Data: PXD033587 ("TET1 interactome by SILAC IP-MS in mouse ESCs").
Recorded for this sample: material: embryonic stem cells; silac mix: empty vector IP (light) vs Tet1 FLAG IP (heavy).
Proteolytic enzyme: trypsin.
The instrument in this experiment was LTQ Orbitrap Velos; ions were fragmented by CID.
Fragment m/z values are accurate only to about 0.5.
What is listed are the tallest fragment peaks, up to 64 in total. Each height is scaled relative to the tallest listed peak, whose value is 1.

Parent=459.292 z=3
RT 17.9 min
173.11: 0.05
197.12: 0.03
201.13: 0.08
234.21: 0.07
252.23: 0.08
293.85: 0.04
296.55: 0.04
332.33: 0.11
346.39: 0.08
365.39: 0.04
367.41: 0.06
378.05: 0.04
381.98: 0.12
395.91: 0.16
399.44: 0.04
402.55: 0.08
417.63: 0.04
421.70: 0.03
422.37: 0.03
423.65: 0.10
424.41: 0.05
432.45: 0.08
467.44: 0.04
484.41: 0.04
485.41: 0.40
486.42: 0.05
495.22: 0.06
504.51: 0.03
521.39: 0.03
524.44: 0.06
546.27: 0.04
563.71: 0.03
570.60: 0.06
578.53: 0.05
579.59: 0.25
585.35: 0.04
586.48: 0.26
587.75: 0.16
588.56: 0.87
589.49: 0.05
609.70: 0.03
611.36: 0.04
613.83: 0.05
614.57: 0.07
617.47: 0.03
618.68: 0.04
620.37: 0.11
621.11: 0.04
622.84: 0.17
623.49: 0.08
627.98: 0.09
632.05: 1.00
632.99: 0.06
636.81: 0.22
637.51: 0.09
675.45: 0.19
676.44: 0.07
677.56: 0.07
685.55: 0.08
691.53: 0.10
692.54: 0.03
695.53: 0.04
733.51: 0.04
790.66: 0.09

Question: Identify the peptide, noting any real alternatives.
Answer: LSQR[Label:13C(6)15N(4)]PVVTPK[Label:13C(6)15N(2)]PK[Label:13C(6)15N(2)], high, 99%

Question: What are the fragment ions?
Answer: [(201.13, "b2"), (252.23, "y2"), (395.91, "b7++"), (432.45, "y8-H2O++"), (485.41, "y4"), (486.42, "y4 13C"), (524.44, "y9++"), (579.59, "y10-H2O++"), (586.48, "y5"), (588.56, "y10++"), (632.05, "y11++"), (685.55, "y6"), (691.53, "b6"), (692.54, "b6 13C"), (790.66, "b7")]

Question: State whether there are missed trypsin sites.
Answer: None present.

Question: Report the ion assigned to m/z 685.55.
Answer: It is y6 at m/z 685.55: the last 6 residues (VTPKPK), charge 1+.